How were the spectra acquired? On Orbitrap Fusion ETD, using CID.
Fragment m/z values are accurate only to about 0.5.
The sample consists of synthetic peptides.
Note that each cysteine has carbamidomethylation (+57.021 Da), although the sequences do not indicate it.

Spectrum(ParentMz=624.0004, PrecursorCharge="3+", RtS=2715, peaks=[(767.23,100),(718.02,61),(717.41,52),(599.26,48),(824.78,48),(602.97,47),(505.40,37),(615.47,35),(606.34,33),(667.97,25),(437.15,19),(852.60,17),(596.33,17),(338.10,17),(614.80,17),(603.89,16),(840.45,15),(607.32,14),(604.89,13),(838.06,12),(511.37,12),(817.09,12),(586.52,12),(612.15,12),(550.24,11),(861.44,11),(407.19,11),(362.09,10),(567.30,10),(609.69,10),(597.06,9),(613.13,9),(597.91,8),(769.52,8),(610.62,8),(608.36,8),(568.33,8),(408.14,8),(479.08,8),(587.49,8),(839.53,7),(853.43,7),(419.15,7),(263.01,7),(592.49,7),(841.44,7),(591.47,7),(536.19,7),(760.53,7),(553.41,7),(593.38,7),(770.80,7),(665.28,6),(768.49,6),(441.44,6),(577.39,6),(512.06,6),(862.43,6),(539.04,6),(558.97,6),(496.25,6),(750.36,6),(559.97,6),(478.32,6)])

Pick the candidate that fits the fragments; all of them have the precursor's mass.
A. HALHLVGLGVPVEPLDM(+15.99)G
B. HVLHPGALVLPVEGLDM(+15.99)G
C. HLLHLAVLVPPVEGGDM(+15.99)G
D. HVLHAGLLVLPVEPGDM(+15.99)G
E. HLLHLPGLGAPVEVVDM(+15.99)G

Candidate E: HLLHLPGLGAPVEVVDM(+15.99)G.

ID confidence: 0.99
Peak identities: 338.10 [y3]; 419.15 [y4-H2O]; 437.15 [y4]; 505.40 [b10++]; 536.19 [y5]; 550.24 [b16+++]; 596.33 [b5-H2O]; 599.26 [b17+++]; 665.28 [y6]; 667.97 [b13++]; 717.41 [b14++]; 750.36 [b7-H2O]; 767.23 [b15++]; 768.49 [b7]; 824.78 [b16++]; 861.44 [y8]; 862.43 [y8 M+1]